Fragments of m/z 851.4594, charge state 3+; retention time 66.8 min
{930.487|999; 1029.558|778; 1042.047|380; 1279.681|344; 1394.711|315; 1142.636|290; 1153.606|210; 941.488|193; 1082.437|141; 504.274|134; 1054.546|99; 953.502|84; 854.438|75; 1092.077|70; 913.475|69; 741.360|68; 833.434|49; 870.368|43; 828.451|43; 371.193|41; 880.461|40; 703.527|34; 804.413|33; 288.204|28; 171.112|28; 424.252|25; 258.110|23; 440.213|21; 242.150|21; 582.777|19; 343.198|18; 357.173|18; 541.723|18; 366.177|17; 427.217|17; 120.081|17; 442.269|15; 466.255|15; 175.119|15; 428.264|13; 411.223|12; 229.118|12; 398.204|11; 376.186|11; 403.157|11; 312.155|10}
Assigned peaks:
* 120.081 = imm. F
* 171.112 = b2
* 175.119 = y1
* 229.118 = int(EV)
* 242.150 = b3
* 258.110 = int(GAE)
* 288.204 = y2
* 343.198 = a4
* 366.177 = int(LDH)
* 371.193 = b4
* 376.186 = int(VEF)
* 427.217 = int(PTLD)
* 504.274 = y4
* 833.434 = y7
* 880.461 = b9-H2O
* 913.475 = y8-NH3
* 930.487 = y8
* 1029.558 = y9
* 1042.047 = y18²⁺
* 1142.636 = y10
* 1279.681 = y11
* 1394.711 = y12
Ranked matches: {"LGAEVTVVEFLDHIVPTLDSEIR": "99%"}
Mods: none; Elemental formula: C115H186N28O37; Calculated monoisotopic mass: 2551.3534 Da; Precursor mass error: +1.2 ppm; Intensity explained: 74%; Backbone bonds with an ion: 13 of 22; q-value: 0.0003; Protein match: Dihydrolipoyl dehydrogenase (PPAR00522_LOCUS5763, A0A6U0UY25)

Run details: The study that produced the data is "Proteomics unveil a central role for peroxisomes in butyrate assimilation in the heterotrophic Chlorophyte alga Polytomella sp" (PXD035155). Sample organism: Polytomella sp. SAG 198.80. The sample: strain: SAG 198.80; material: cells; medium: HBP medium with butyrate (1 gC/L); time: exponential growth phase. Digestion of the proteins employed trypsin. The mass spectrometer used for acquisition was Q Exactive HF.